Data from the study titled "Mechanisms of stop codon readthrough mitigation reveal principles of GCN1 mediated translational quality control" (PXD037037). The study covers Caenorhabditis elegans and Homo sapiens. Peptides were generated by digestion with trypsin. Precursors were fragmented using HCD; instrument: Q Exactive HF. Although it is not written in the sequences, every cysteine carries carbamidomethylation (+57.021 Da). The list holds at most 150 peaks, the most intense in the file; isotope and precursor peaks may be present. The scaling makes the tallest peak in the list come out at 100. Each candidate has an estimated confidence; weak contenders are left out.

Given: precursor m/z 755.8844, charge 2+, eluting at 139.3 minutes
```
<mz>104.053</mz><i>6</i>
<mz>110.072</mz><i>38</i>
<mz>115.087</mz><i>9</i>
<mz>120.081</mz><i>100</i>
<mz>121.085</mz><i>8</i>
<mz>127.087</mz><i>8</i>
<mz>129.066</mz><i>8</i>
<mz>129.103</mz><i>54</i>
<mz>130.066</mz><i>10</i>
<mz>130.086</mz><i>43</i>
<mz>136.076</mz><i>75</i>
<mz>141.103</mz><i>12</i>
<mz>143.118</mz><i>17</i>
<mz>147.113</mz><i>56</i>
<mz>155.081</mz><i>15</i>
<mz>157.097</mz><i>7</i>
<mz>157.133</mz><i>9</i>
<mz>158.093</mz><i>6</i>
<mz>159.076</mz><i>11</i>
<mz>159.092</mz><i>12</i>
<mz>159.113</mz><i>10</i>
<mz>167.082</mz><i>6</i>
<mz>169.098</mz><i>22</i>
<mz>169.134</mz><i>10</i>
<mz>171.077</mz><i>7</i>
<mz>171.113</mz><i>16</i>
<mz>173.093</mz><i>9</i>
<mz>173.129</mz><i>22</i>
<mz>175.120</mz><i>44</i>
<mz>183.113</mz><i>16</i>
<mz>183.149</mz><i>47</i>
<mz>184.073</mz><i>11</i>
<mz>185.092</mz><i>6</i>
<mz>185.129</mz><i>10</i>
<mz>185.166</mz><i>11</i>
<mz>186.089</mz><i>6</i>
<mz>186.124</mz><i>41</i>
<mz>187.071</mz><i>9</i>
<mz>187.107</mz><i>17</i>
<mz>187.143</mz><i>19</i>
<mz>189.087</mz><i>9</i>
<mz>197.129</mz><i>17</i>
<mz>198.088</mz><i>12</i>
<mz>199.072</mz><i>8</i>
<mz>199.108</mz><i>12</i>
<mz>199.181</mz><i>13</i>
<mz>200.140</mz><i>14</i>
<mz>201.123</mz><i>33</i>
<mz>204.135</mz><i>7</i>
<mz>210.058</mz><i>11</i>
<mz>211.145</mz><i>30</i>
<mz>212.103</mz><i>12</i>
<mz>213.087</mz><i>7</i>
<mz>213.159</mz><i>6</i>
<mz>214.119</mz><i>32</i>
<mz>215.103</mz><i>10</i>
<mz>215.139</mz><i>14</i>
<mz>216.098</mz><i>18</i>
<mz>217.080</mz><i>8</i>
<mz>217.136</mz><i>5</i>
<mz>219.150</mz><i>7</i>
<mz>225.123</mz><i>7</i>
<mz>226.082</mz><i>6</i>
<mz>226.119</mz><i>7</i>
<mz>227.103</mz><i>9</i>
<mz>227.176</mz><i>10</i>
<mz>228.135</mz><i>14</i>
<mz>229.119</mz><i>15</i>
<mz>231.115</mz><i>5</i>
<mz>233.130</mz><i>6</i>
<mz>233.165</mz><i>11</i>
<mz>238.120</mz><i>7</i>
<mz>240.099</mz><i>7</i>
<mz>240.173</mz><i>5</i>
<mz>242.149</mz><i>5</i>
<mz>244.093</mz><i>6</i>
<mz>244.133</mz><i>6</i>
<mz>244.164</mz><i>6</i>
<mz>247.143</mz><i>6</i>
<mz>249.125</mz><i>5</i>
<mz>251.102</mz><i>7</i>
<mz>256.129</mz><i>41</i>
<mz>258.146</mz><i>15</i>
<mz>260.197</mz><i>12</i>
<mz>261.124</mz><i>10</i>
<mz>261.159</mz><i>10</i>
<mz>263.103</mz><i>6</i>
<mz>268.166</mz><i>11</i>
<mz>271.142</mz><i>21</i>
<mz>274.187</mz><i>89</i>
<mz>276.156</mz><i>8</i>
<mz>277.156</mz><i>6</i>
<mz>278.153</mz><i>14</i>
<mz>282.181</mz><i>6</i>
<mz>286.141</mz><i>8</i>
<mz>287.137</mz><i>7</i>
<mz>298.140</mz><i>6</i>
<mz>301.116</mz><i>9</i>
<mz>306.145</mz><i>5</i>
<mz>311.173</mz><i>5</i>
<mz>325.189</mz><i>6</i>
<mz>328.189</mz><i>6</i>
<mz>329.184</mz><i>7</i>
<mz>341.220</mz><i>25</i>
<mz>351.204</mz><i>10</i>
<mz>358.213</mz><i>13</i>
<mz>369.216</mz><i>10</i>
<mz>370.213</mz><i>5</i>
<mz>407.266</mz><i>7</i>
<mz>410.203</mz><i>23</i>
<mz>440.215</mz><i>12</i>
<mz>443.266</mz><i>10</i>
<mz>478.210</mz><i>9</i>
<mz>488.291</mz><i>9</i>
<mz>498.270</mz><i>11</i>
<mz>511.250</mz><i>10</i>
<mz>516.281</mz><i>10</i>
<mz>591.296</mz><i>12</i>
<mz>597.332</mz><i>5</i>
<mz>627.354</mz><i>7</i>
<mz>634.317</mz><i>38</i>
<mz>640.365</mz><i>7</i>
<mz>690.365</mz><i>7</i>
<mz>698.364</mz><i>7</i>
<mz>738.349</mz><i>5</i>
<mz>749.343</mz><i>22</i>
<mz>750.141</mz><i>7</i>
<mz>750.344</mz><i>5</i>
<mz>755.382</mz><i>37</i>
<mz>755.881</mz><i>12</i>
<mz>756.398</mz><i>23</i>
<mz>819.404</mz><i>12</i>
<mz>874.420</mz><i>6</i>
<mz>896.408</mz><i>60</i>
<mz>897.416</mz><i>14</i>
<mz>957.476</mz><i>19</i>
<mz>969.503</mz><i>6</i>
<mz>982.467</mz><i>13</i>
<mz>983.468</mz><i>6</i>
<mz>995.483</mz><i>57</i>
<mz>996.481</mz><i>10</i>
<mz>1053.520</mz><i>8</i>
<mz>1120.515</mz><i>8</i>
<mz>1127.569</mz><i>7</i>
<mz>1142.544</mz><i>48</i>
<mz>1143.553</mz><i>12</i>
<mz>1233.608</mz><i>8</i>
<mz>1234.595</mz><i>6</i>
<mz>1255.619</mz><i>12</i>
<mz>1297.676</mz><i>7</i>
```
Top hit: TGPLFVFDSASDVR
Probability: 99%
Mods: none
Intensity explained: 31%
Bond coverage: 9 of 13
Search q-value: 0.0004
Species: Caenorhabditis elegans
Measured neutral mass: 1509.754 Da
Stretches of unproven order: T1-G2, S9-D12
Peak identities:
- 120.081: F immonium
- 274.187: y2
- 896.408: y8
- 995.483: y9
- 1142.544: y10
- 175.120: y1
- 256.129: b3
- 634.317: y6
- 341.220: a4
- 749.343: y7
- 897.416: y8+i
- 228.135: a3
- 358.213: int PLF
- 1143.553: y10+i
- 1255.619: y11
- 755.881: precursor^2
- 498.270: b5-18
- 268.166: int GPL
- 159.076: b2
- 996.481: y9+i
- 516.281: b5
- 369.216: b4
- 351.204: b4-18
- 121.085: F immonium+i
- 238.120: b3-18
- 158.093: y1-17
- 750.344: y7+i
- 597.332: b6-18